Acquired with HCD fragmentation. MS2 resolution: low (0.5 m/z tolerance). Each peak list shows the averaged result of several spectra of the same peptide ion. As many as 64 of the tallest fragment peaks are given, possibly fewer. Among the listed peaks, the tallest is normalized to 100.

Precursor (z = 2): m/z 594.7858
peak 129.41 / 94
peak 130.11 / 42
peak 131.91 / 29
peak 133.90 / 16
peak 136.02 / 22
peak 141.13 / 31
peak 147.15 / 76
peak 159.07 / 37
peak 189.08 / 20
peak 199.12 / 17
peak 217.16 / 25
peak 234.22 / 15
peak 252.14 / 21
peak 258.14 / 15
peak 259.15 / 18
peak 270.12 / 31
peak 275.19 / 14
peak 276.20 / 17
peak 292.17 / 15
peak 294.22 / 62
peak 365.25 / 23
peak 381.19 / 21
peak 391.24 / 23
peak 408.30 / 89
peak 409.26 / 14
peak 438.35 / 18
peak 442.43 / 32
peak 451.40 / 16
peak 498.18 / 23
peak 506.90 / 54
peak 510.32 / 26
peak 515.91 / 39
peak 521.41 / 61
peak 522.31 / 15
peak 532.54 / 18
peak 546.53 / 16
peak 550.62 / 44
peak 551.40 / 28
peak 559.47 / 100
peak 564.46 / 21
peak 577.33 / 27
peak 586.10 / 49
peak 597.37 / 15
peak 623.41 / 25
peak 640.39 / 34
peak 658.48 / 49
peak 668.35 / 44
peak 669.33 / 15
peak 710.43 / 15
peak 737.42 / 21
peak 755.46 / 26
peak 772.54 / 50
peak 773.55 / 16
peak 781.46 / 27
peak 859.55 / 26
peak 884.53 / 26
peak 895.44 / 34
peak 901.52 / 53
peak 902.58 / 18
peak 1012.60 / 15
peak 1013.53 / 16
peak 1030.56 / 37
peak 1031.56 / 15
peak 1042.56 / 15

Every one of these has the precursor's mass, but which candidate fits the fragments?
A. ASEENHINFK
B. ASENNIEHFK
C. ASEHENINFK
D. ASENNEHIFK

Option A. Looking at matched b and y ions, we get 17 for A, 11 for B, 15 for C and 12 for D.

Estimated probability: 99%
Fragment ions: 141.13 [b2-H2O] | 147.15 [y1] | 159.07 [b2] | 270.12 [b3-H2O] | 276.20 [y2-H2O] | 294.22 [y2] | 391.24 [y3-NH3 or b7++] | 408.30 [y3] | 409.26 [y3 isotope] | 451.40 [y7++] | 515.91 [y8++] | 521.41 [y4] | 522.31 [y4 isotope] | 559.47 [y9++] | 586.10 [prec-H2O++] | 658.48 [y5] | 668.35 [b6] | 669.33 [b6 isotope] | 755.46 [y6-NH3] | 772.54 [y6] | 773.55 [y6 isotope] | 781.46 [b7] | 884.53 [y7-NH3] | 895.44 [b8] | 901.52 [y7] | 902.58 [y7 isotope] | 1013.53 [y8-NH3] | 1030.56 [y8] | 1031.56 [y8 isotope] | 1042.56 [b9]